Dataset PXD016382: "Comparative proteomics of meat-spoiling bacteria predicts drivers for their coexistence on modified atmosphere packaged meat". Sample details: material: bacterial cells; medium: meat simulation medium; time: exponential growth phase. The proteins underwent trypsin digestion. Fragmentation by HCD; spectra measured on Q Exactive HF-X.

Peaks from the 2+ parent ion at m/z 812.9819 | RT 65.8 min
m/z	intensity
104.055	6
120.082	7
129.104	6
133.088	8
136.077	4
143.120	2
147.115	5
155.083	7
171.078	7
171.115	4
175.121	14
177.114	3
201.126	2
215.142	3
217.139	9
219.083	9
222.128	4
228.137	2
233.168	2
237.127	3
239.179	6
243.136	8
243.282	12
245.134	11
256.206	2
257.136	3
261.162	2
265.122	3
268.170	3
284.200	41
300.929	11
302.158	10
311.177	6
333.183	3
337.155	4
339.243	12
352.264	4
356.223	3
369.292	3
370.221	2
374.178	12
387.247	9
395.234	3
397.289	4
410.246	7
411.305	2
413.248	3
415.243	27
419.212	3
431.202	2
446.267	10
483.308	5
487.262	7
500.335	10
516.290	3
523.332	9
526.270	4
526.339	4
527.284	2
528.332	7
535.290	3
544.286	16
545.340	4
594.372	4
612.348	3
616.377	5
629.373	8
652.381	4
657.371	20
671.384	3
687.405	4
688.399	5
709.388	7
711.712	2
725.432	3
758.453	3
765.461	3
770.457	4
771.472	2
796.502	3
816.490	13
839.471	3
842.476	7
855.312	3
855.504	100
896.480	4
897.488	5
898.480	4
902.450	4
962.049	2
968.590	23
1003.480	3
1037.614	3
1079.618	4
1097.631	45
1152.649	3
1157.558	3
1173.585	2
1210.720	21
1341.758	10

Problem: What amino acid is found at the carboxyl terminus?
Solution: K, lysine.

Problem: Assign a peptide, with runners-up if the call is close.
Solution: LGIMIEIPAAAVLADK
ID confidence: almost certain, 99%

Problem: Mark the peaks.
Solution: imm. M 104.055 | y1-H2O 129.104 | a2 143.120 | y1 147.115 | b2 171.115 | internal IE-CO 215.142 | internal IM-CO 217.139 | internal IE 243.136 | internal IM 245.134 | a3 256.206 | b3 284.200 | internal GIM 302.158 | internal PAAA 311.177 | y3 333.183 | internal IEI 356.223 | internal MIE 374.178 | a4 387.247 | internal PAAAV 410.246 | b4 415.243 | y4 446.267 | internal IMIE 487.262 | a5 500.335 | internal PAAAVL 523.332 | b5 528.332 | y5 545.340 | y6 616.377 | a6 629.373 | b6 657.371 | y13 2+ 671.384 | y7 687.405 | y8 758.453 | b7 770.457 | y9 855.504 | y10 968.590 | y11-H2O 1079.618 | y11 1097.631 | y12 1210.720 | y13 1341.758

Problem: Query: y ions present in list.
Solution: y1, y3, y4, y5, y6, y7, y8, y9, y10, y11, y12 and y13.